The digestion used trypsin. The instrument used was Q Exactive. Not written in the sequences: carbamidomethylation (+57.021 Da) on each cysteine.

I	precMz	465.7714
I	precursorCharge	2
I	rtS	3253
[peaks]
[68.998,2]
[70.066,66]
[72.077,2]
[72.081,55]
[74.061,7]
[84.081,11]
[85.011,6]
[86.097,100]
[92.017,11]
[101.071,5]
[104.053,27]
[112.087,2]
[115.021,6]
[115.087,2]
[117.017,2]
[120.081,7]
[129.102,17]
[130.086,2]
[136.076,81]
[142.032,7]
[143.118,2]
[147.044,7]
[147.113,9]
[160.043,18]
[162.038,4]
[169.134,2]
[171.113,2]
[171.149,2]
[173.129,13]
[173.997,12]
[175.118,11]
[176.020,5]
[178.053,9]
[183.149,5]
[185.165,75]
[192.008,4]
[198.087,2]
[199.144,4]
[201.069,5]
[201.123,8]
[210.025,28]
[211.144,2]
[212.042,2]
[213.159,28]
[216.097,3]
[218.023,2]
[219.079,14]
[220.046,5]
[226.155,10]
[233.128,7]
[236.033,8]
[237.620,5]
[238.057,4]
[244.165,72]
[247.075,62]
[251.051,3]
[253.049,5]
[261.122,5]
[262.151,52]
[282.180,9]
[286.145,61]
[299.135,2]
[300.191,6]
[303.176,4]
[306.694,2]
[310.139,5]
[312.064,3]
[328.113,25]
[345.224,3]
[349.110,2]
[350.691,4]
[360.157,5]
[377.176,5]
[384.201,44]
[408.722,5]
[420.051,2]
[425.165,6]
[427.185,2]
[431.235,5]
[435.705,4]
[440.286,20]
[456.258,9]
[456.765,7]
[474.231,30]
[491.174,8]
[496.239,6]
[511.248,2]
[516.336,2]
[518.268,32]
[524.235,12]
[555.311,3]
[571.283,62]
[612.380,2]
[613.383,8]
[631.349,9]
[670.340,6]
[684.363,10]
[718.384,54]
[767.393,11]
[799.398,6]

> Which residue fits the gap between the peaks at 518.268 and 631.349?
A difference of 113.081 is observed; it matches leucine or isoleucine (L/I), residue mass 113.084.

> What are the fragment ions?
175.118 [y1]; 303.176 [y3]; 431.235 [y4]; 518.268 [y5]; 631.349 [y6]; 718.384 [y7]; 213.159 [b2]; 300.191 [b3]; 350.691 [y7-H2O++]; 282.180 [b3-H2O]; 185.165 [a2]; 456.765 [parent-H2O++]; 72.081 [immonium V]; 86.097 [immonium L/I]; 101.071 [immonium Q]; 112.087 [immonium R-NH3]

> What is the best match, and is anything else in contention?
#1 VLSISQAGR | almost certain
Probable second peptide in the scan: MDLPPDSR, 2+, precursor 465.72. Ions: 247.075 [b2]; 262.151 [y2]; 360.157 [b3]; 377.176 [y3]; 474.231 [y4]; 571.283 [y5]; 684.363 [y6]; 799.398 [y7]